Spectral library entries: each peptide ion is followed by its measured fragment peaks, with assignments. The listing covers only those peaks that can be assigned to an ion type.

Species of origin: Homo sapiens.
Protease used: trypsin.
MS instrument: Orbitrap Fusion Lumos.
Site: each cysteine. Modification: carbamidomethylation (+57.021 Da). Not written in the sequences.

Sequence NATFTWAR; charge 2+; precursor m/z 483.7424
120.080 | 0.498 "imm F"
158.092 | 0.544 "a(2)"
159.092 | 0.146 "imm W"
175.118 | 0.375 "y(1)"
186.087 | 0.336 "b(2)"
432.234 | 0.218 "y(3)"
533.282 | 0.457 "y(4)"
680.350 | 0.613 "y(5)"
781.398 | 1.000 "y(6)"
Confidence in the match: 99%